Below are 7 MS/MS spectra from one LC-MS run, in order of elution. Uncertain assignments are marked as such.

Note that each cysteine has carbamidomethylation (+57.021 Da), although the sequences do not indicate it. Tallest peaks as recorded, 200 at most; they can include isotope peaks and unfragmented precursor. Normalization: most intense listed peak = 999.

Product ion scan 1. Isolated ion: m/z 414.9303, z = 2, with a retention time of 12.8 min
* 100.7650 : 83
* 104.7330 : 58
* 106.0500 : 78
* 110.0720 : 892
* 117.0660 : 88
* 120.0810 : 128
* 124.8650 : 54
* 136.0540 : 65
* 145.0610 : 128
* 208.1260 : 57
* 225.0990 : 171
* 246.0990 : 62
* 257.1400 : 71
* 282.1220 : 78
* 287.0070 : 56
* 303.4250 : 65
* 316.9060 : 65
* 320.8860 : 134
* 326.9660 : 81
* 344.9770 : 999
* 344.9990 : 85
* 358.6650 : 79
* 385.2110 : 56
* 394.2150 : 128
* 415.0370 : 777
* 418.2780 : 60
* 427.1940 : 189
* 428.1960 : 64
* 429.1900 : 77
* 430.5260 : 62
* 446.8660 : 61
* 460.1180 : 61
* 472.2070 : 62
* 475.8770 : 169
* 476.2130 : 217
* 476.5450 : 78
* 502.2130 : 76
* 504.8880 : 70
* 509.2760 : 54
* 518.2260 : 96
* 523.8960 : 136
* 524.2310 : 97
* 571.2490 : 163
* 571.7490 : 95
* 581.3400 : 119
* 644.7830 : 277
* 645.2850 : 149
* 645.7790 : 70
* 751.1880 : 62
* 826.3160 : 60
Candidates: no peptide assigned

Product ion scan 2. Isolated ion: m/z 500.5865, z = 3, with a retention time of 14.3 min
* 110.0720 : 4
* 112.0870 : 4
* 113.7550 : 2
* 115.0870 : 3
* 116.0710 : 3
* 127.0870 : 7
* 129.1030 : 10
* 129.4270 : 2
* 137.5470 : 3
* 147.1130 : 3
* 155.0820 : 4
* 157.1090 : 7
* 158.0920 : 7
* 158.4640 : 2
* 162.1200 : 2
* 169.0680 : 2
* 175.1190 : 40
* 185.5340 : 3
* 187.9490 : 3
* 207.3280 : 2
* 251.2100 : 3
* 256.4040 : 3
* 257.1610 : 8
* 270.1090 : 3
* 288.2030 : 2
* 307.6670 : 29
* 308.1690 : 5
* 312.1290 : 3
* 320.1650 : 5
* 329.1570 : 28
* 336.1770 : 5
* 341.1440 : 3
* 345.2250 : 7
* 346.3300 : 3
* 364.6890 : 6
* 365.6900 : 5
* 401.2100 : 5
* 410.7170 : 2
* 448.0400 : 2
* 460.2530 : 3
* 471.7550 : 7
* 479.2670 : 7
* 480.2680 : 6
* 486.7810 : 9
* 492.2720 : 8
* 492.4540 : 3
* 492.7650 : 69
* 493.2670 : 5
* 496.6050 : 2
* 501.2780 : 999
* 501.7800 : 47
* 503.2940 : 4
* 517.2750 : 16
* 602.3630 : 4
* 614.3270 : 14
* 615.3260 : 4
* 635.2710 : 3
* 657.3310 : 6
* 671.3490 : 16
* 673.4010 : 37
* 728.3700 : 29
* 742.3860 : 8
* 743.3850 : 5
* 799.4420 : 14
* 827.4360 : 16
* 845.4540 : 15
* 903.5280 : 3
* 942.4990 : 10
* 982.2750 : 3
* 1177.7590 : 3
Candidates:
1) DDKKDGVAGPGDAVR [firm, 99%]
Identified fragments: 175.1190 y1, 345.2250 y3, 460.2530 y4, 517.2750 y5, 614.3270 y6, 307.6670 y6++, 671.3490 y7, 336.1770 y7++, 742.3860 y8, 157.1090 y1-H2O, 158.0920 y1-NH3, 257.1610 y2-NH3, 341.1440 b3-H2O, 270.1090 internal PGD, 112.0870 immonium R-NH3, 308.1690 y6++ isotope, 615.3260 y6 isotope, 743.3850 y8 isotope

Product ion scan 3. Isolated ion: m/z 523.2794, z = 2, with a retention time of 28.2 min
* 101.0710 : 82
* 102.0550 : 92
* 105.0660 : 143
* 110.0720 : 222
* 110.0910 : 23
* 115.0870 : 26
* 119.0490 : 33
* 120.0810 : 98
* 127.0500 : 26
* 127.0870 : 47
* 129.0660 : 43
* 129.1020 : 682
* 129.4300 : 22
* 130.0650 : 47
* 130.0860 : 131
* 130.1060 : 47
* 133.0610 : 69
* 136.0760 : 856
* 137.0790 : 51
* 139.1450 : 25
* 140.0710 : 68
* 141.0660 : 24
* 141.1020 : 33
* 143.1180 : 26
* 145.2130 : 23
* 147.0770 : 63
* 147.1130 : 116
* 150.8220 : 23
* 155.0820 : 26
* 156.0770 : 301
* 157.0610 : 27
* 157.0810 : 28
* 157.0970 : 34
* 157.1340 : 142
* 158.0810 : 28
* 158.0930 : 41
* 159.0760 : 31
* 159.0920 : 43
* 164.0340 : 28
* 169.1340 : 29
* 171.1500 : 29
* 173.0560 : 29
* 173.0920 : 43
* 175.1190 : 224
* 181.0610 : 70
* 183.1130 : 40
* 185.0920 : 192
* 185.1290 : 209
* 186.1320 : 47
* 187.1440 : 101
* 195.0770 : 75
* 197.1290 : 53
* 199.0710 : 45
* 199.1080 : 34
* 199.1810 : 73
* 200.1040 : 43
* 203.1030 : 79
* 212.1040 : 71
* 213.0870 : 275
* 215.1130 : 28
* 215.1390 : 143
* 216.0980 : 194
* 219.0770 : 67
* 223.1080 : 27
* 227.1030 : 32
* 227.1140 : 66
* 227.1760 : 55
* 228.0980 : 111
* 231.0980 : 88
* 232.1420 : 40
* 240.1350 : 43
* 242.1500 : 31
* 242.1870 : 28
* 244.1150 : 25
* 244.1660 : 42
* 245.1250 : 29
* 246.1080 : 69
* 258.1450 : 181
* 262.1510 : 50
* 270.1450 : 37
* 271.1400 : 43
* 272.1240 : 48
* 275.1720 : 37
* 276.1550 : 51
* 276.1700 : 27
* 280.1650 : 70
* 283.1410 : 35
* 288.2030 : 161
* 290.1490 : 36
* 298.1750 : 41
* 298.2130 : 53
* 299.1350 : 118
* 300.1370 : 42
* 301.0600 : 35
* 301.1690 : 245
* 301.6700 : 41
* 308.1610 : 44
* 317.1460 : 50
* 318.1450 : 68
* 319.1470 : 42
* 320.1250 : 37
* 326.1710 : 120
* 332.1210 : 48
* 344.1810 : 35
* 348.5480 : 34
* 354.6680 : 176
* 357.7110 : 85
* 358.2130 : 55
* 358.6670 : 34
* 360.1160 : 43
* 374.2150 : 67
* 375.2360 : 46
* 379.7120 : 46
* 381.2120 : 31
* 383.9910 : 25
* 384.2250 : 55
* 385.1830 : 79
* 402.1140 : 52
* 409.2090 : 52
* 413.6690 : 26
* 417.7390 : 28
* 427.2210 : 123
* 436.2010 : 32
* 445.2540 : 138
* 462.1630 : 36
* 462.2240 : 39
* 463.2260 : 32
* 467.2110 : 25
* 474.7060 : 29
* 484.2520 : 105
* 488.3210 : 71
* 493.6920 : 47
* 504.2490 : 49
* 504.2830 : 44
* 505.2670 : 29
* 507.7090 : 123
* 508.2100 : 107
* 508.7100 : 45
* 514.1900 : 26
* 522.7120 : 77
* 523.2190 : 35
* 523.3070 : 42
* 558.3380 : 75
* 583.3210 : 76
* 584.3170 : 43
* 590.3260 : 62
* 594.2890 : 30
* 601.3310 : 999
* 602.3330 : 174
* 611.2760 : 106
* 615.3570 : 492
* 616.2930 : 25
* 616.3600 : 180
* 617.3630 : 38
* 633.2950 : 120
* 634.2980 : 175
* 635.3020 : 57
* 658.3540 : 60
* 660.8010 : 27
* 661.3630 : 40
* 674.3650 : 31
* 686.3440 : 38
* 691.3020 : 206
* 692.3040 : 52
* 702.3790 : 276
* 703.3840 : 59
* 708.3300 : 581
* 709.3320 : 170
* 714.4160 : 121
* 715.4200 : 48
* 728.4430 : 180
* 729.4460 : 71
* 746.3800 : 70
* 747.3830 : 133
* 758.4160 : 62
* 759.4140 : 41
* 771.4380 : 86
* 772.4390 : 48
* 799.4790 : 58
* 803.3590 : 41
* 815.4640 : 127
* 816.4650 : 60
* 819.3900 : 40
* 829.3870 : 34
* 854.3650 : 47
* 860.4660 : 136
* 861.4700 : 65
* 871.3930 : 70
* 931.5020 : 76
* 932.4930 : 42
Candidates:
1) ETLTPSELR [good, 95%]
Identified fragments: 175.1190 y1, 288.2030 y2, 504.2830 y4, 601.3310 y5, 301.1690 y5++, 702.3790 y6, 815.4640 y7, 231.0980 b2, 344.1810 b3, 158.0930 y1-NH3, 583.3210 y5-H2O, 213.0870 b2-H2O, 326.1710 b3-H2O, 427.2210 b4-H2O, 102.0550 a1, 203.1030 a2, 301.6700 y5++ isotope, 602.3330 y5 isotope, 703.3840 y6 isotope, 816.4650 y7 isotope

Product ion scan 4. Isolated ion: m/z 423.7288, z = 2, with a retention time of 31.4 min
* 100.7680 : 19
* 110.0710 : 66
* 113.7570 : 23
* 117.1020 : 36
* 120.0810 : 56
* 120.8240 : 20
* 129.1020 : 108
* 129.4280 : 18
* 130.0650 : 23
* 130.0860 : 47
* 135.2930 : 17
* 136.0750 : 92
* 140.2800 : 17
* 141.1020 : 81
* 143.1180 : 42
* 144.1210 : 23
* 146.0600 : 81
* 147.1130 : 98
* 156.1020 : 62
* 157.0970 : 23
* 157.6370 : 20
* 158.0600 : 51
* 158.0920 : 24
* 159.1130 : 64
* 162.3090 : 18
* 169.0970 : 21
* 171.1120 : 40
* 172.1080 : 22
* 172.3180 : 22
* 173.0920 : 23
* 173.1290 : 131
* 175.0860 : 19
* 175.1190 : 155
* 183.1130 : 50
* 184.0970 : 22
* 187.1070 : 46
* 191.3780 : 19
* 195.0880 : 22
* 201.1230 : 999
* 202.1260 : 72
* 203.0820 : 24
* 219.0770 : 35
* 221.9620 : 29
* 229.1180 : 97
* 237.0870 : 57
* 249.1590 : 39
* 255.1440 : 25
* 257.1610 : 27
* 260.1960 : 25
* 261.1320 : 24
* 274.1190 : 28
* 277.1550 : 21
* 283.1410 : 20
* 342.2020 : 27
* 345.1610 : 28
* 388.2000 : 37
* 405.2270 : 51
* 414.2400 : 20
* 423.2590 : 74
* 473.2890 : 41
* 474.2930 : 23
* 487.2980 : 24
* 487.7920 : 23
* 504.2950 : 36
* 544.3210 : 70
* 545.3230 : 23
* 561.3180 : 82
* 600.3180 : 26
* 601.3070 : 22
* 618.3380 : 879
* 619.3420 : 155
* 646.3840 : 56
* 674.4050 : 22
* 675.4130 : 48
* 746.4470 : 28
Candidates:
1) DIGGVMVR [good, 90%]
Identified fragments: 175.1190 y1, 405.2270 y3, 504.2950 y4, 561.3180 y5, 618.3380 y6, 229.1180 b2, 158.0920 y1-NH3, 257.1610 y2-NH3, 388.2000 y3-NH3, 601.3070 y6-NH3, 201.1230 a2, 129.1020 internal GV-CO, 143.1180 internal IG-CO, 157.0970 internal GV, 171.1120 internal IG, 345.1610 internal GGVM, 202.1260 a2 isotope, 619.3420 y6 isotope

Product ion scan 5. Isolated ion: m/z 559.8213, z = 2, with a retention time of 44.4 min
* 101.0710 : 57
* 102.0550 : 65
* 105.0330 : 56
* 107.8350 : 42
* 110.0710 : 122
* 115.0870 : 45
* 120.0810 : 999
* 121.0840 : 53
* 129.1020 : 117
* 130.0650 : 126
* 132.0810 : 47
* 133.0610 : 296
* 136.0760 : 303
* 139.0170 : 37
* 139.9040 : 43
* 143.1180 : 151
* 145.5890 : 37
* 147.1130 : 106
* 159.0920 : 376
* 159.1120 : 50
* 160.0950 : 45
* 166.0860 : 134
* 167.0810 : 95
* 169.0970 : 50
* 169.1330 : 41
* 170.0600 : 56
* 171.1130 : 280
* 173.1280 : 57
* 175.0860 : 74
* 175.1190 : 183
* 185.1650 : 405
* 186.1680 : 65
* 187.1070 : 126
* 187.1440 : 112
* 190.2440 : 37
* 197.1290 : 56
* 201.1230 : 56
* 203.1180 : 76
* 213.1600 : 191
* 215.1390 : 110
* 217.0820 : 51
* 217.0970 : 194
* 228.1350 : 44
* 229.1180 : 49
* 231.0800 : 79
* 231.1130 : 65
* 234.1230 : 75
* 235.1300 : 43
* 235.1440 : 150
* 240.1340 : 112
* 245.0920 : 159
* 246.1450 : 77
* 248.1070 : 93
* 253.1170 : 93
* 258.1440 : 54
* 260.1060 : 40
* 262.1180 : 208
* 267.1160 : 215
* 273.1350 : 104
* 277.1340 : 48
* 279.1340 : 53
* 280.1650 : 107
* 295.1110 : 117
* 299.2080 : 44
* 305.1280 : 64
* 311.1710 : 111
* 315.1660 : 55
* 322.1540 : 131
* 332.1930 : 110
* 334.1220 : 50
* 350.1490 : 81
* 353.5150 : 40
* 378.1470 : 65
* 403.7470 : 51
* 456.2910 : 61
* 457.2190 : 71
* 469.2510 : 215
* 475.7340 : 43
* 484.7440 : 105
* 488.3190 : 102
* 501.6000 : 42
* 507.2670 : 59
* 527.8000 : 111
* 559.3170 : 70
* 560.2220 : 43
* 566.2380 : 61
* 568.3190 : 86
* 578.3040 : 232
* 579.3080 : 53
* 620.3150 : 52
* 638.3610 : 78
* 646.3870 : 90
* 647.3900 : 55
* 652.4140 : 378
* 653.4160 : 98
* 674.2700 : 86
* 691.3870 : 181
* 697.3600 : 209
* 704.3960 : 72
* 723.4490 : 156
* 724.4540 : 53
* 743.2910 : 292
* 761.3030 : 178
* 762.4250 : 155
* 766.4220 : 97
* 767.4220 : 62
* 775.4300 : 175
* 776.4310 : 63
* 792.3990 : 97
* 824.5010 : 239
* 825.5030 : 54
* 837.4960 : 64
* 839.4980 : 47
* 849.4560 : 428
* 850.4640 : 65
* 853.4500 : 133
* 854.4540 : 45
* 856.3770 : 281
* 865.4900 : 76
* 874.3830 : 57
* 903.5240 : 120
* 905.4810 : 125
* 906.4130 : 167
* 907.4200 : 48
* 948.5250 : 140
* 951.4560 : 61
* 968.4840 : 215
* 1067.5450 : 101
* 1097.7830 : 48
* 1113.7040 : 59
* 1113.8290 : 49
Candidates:
1) VAVSAIAANFR [firm, 98%]
Identified fragments: 175.1190 y1, 507.2670 y4, 578.3040 y5, 691.3870 y6, 762.4250 y7, 849.4560 y8, 948.5250 y9, 171.1130 b2, 143.1180 a2, 240.1340 internal AVS-H2O, 258.1440 internal AVS, 120.0810 immonium F, 121.0840 immonium F isotope, 579.3080 y5 isotope, 850.4640 y8 isotope
Looks chimeric with: FNWYVDGVEVHNAK/3 at m/z 559.94, with 147.1130 y1, 262.1180 b2, 332.1930 y3, 469.2510 y4, 568.3190 y5, 697.3600 y6, 853.4500 y8, 968.4840 y9, 1067.5450 y10

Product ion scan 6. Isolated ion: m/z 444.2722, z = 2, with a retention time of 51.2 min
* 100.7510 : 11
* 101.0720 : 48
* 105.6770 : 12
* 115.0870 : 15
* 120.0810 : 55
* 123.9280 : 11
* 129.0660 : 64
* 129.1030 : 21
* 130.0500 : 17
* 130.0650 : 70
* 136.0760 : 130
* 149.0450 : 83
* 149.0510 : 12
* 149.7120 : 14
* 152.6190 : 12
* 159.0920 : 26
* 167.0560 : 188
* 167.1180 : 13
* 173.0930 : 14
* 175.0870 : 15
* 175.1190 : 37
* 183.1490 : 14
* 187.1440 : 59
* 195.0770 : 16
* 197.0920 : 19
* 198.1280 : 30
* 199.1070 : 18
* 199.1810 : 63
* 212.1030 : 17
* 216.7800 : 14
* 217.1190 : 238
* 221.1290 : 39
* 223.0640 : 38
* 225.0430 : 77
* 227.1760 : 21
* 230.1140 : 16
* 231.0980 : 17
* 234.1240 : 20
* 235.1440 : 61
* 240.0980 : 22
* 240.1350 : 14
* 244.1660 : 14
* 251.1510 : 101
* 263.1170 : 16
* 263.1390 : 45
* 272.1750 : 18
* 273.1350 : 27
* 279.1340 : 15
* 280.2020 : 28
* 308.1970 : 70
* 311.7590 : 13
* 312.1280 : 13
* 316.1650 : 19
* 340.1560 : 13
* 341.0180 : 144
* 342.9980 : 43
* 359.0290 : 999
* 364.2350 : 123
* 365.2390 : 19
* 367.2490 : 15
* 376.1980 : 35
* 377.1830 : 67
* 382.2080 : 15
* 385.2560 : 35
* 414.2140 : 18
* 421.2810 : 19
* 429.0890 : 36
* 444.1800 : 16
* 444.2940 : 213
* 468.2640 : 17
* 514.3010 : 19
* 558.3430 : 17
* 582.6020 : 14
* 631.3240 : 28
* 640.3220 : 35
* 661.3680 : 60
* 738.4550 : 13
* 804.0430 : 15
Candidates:
1) LLFEPLR [speculative, 25%]
2) ILFEPLR [speculative, 25%]
Identified fragments (top candidate): 175.1190 y1, 385.2560 y3, 514.3010 y4, 661.3680 y5, 227.1760 b2, 367.2490 y3-H2O, 199.1810 a2, 120.0810 immonium F

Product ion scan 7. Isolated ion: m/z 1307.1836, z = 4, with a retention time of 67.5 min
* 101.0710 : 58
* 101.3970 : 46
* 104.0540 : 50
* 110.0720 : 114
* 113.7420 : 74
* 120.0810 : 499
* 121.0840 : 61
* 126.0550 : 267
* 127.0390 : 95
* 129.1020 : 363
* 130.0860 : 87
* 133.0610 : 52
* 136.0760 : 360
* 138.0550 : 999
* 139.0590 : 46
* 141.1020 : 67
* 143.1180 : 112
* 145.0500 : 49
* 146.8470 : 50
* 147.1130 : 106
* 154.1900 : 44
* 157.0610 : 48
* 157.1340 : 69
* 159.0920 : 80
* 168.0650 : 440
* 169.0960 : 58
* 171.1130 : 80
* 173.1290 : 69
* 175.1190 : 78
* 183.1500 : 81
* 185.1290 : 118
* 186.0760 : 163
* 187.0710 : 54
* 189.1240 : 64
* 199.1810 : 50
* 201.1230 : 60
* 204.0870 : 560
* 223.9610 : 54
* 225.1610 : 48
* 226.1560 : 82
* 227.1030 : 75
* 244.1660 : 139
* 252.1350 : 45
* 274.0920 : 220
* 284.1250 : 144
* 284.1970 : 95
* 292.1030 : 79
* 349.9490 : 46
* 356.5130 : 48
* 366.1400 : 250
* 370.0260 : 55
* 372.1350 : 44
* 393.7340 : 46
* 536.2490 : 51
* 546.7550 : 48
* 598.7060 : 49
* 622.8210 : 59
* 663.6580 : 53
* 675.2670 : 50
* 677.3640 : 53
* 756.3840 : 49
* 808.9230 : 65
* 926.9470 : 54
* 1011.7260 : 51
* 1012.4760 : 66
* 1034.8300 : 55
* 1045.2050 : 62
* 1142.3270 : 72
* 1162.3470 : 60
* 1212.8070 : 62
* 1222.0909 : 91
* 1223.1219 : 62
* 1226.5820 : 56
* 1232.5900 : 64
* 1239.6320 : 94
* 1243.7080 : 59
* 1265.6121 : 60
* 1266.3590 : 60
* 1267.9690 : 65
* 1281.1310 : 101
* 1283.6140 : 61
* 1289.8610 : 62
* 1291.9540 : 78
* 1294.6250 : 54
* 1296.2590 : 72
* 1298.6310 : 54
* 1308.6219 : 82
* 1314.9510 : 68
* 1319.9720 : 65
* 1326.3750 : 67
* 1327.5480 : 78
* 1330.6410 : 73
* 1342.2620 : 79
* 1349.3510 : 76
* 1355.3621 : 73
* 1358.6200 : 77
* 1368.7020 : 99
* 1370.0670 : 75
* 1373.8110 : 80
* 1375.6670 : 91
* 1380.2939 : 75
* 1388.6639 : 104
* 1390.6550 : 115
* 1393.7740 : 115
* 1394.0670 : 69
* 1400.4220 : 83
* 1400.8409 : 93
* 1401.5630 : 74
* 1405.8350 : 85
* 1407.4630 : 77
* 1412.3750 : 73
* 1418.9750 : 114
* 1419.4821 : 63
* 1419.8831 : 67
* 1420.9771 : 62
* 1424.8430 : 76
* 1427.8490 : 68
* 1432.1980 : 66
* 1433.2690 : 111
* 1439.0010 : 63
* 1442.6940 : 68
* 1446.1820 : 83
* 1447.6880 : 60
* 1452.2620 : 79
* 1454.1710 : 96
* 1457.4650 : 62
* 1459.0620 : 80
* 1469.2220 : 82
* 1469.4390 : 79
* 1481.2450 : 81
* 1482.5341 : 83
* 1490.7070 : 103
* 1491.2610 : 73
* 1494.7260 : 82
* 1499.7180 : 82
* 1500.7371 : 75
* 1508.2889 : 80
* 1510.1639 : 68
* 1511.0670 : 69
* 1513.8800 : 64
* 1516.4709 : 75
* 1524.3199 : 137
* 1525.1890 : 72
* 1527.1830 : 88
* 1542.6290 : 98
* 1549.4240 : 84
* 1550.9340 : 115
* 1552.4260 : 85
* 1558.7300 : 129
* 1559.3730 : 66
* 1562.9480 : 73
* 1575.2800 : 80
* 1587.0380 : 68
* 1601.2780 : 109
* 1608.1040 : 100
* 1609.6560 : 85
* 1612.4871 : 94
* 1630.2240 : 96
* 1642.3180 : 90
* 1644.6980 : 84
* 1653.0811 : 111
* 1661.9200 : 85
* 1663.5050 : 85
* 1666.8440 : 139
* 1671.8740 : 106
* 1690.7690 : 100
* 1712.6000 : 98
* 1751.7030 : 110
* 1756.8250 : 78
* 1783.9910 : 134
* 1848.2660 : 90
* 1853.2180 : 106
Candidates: not identified

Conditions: Species listed for the study: Homo sapiens and Mycobacterium tuberculosis H37Rv. Proof-of-concept study testing whether pulmonary tuberculosis can be diagnosed from exhaled breath condensate (EBC) by detecting Mycobacterium tuberculosis lipids, lipoarabinomannan and proteins. Label-free proteomics compared individual EBCs from smear-positive adult TB patients and culture- or smear-positive children with healthy adults, healthy children and adults with bacterial pneumonia, and followed some children during anti-TB treatment. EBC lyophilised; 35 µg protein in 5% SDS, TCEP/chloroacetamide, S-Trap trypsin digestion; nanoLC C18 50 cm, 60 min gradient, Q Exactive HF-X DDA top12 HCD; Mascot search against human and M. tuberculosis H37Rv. Sample conditions: material: exhaled breath condensate; extract: total protein, trypsin digest. Protease: trypsin. Data were collected on Q Exactive HF-X.